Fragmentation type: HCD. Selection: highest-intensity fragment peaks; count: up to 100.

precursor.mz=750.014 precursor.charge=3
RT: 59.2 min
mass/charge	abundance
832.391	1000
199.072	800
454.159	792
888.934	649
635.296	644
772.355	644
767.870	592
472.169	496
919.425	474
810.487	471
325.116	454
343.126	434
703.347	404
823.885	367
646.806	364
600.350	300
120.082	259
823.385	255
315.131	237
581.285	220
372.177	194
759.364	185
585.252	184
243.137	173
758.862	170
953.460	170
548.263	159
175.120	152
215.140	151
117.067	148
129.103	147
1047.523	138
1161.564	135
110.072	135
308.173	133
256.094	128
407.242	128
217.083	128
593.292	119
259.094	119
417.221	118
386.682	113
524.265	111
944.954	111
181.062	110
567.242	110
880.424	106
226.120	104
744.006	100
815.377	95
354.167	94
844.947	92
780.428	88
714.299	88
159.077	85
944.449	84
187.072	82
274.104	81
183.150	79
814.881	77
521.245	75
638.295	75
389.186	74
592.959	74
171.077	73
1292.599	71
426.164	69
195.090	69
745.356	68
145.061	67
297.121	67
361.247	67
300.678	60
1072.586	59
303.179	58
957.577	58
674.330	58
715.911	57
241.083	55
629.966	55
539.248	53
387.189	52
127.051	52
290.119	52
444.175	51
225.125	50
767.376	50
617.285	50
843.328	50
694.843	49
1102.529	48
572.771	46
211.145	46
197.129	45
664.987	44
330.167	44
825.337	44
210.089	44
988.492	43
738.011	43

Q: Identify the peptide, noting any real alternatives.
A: (-17.03)-QSGSELEELMNKFHSMNQR (confidence 0.99)

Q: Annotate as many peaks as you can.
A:
110.07 → immonium H
117.07 → int(SG-CO)
120.08 → immonium F
127.05 → int(SG-H2O)
145.06 → int(SG)
171.08 → a2
175.12 → y1
181.06 → b2-H2O
199.07 → b2
215.14 → int(EL-CO)
217.08 → int(SE)
225.13 → int(EL-H2O)
241.08 → int(EE-H2O)
243.14 → int(EL)
256.09 → b3
259.09 → int(EE)
274.10 → int(GSE)
303.18 → y2
315.13 → a4
325.12 → b4-H2O
330.17 → int(SEL)
343.13 → b4
354.17 → int(ELE-H2O)
372.18 → int(ELE)
386.68 → y6++
387.19 → int(GSEL)
417.22 → y3
444.18 → a5
454.16 → b5-H2O
472.17 → b5
524.27 → y8++
548.26 → y4
567.24 → b6-H2O
572.77 → y9-NH3++
581.29 → y9++
585.25 → b6
617.29 → y5-H2O
635.30 → y5
638.30 → y10-NH3++
646.81 → y10++
664.99 → y16+++
703.35 → y11++
714.30 → b7
744.01 → parent-H2O+++
758.86 → y12-H2O++
759.36 → y12-H2O++ iso1
767.87 → y12++
772.36 → y6
823.39 → y13-H2O++
823.89 → y13-NH3++
825.34 → b8-H2O
832.39 → y13++
880.42 → y14-NH3++
888.93 → y14++
919.43 → y7
944.45 → y15-H2O++
944.95 → y15-H2O++ iso1
953.46 → y15++
1047.52 → y8
1161.56 → y9
1292.60 → y10